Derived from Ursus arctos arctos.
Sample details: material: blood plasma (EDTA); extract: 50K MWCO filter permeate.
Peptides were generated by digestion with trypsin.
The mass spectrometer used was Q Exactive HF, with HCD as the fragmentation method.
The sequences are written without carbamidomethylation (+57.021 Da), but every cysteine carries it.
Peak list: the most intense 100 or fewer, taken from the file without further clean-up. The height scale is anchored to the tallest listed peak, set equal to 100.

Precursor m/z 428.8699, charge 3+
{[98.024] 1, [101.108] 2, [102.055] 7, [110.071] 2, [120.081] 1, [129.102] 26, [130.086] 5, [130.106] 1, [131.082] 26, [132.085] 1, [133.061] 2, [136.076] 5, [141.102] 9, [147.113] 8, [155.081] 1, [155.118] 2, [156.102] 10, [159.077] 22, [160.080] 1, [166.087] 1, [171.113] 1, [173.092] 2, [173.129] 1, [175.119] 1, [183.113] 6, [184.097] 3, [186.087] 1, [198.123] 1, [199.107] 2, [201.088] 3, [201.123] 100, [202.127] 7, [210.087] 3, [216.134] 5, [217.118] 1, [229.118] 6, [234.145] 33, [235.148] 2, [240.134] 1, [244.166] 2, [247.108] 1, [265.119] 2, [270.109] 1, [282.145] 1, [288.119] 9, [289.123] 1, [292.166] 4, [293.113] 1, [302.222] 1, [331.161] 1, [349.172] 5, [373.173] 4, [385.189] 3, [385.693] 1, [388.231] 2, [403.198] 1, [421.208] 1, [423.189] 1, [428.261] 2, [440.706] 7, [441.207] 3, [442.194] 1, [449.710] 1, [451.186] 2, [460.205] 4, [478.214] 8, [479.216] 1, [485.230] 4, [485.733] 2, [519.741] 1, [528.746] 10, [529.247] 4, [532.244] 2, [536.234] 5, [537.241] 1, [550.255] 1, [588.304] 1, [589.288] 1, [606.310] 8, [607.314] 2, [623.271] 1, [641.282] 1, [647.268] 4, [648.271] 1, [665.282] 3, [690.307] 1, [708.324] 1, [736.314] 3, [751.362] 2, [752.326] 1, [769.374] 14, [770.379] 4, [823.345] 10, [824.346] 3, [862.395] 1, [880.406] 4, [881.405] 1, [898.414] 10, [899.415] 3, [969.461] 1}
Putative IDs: {"DISAEYKEDSK": 0.99}
Modified residues: none | Elemental formula: C54H85N13O23 | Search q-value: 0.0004
Assignments: imm K = 101.108; imm E = 102.055; y1-H2O+ = 129.102; y1-NH3+ = 130.086; y1-H2O+ isotope = 130.106; int. SA-CO = 131.082; int. SA-CO isotope = 132.085; imm Y = 136.076; y1+ = 147.113; int. SA = 159.077; int. SA isotope = 160.080; y3-H2O++ = 166.087; int. AE-CO = 173.092; int. AE = 201.088; a2+ = 201.123; a2+ isotope = 202.127; y2-H2O+ = 216.134; y2-NH3+ = 217.118; b2+ = 229.118; y2+ = 234.145; y2+ isotope = 235.148; int. EY-CO = 265.119; int. SAE-H2O = 270.109; int. SAE = 288.119; int. SAE isotope = 289.123; int. YK = 292.166; int. EY = 293.113; y3-H2O+ = 331.161; y3+ = 349.172; int. KED = 373.173; y6++ = 385.189; y6++ isotope = 385.693; int. EYK-H2O = 403.198; int. EYK = 421.208; y7-H2O++ = 440.706; y7-H2O++ isotope = 441.207; y7++ = 449.710; y4-H2O+ = 460.205; y4+ = 478.214; y4+ isotope = 479.216; y8++ = 485.230; y8++ isotope = 485.733; y9-H2O++ = 519.741; y9++ = 528.746; y9++ isotope = 529.247; int. YKED = 536.234; int. YKED isotope = 537.241; y5-H2O+ = 588.304; y5-NH3+ = 589.288; y5+ = 606.310; y5+ isotope = 607.314; y6-H2O+ = 751.362; y6+ = 769.374; y6+ isotope = 770.379; y7-H2O+ = 880.406; y7-H2O+ isotope = 881.405; y7+ = 898.414; y7+ isotope = 899.415; y8+ = 969.461